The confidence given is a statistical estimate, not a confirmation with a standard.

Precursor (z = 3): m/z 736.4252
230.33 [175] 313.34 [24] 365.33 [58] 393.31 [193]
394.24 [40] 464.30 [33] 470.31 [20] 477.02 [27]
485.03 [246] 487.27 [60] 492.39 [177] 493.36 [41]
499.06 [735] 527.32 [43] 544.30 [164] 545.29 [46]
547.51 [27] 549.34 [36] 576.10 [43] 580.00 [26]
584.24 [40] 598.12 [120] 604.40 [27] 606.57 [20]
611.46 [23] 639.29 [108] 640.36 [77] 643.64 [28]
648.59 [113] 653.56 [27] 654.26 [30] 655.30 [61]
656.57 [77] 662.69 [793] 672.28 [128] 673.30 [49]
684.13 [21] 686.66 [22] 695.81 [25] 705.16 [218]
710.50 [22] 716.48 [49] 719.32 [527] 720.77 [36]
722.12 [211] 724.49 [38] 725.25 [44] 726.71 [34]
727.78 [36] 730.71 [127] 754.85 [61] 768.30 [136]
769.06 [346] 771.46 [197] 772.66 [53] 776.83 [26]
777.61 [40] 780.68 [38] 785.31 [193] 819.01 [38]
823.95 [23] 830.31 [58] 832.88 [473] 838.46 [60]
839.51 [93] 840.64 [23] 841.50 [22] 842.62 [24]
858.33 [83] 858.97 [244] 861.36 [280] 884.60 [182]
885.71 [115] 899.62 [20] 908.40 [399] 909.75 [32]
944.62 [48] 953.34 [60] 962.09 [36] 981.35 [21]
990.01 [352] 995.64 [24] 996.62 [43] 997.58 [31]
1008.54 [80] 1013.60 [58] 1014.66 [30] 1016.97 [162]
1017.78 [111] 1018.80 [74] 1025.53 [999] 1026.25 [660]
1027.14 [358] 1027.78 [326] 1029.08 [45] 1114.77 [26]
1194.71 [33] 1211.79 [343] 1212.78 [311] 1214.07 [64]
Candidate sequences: {"[+229.1629]-YVFK[+229.1629]PTEIVQGPSQR": "99%"}
Mods: a TMT 6/10/11-plex tag on the N-terminus and a TMT 6/10/11-plex tag on K4
Monoisotopic mass: 2206.2516 Da
Mass error: +1.0 ppm
Bond coverage: 13 of 14
Protein's organism: Paratrimastix pyriformis
Measured neutral mass: 2206.254 Da
Fragment ions: 487.27 -> y4; 544.30 -> y5; 672.28 -> y6; 771.46 -> y7; 884.60 -> y8; 1013.60 -> y9; 1114.77 -> y10; 1211.79 -> y11; 606.57 -> y11++; 785.31 -> y12++; 858.97 -> y13++; 908.40 -> y14++; 393.31 -> b1; 492.39 -> b2; 499.06 -> b4++; 662.69 -> b7++; 719.32 -> b8++; 832.88 -> b10++; 861.36 -> b11++; 909.75 -> b12++; 1016.97 -> b14++; 470.31 -> y4-NH3; 527.32 -> y5-NH3; 365.33 -> a1; 611.46 -> a3; 598.12 -> b6++ or y11-NH3++; 730.71 -> parent-H2O+++; 394.24 -> b1 isotope; 493.36 -> b2 isotope; 545.29 -> y5 isotope; 673.30 -> y6 isotope; 772.66 -> y7 isotope; 885.71 -> y8 isotope; 1014.66 -> y9 isotope; 1212.78 -> y11 isotope

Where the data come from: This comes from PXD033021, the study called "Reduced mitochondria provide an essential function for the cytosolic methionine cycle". The biological source of the sample is Paratrimastix pyriformis. Conditions of this sample: material: cells; tmt channels: differential centrifugation subcellular fractions (LOPIT). The protein sample was treated with trypsin for digestion. Instrument: Orbitrap Fusion (fragmentation by CID). Fragment masses are of low resolution, good to about 0.5 m/z.